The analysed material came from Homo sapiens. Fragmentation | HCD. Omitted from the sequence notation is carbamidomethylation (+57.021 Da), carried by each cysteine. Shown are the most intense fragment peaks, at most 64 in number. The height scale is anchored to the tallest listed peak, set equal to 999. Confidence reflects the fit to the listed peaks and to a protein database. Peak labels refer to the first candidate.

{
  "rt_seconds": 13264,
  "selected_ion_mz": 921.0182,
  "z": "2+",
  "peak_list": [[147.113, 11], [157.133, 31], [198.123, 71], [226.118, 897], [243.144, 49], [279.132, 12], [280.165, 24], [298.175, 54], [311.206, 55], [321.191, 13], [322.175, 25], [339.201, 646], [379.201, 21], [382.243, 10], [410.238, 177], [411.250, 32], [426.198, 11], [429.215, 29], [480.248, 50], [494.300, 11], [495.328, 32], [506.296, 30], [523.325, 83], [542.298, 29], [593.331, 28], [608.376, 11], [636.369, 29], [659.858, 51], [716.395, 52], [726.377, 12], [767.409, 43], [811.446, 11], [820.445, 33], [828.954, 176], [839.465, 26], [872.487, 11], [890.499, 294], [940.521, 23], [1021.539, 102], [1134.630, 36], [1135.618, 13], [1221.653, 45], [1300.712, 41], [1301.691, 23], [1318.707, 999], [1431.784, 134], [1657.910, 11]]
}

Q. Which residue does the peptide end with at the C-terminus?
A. The residue is lysine (K).

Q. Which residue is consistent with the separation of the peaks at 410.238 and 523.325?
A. They sit 113.087 apart, and that matches leucine or isoleucine (L/I) (residue mass 113.084).

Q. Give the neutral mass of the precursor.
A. It is 1840.022 Da, since (m/z − 1.00728) × 2 gives that value.

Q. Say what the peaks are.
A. y1 (147.113), a2 (157.133), int PQ-CO (198.123), int PQ (226.118), int LPS-H2O (280.165), int LPS (298.175), int IPQ (339.201), y3 (379.201), a4 (382.243), b4 (410.238), int PSLM (429.215), y4 (480.248), a5 (495.328), b5-NH3 (506.296), b5 (523.325), y5 (593.331), int PQLPSL (636.369), y12(2+) (659.858), y13(2+) (716.395), y15-NH3(2+) (820.445), y15(2+) (828.954), y8-H2O (872.487), y8 (890.499), y9 (1021.539), y10 (1134.630), b11 (1135.618), y11 (1221.653), y12-H2O (1300.712), y12-NH3 (1301.691), y12 (1318.707), y13 (1431.784)

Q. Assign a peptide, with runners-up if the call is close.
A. AIPQLPSLMPSLLTTMK - confident

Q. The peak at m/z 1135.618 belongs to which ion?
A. Identity of m/z 1135.618: b11 - the first 11 residues (AIPQLPSLMPS), charge 1+.

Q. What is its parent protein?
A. HEAT repeat-containing protein 1 (HEATR1, Q9H583), residues 1729 to 1745.

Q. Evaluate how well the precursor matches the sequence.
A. The error is +0.9 ppm relative to the theoretical m/z of 921.0174.

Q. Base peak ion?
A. Peak at m/z 1318.707, assigned y12: the last 12 residues (PSLMPSLLTTMK), charge 1+.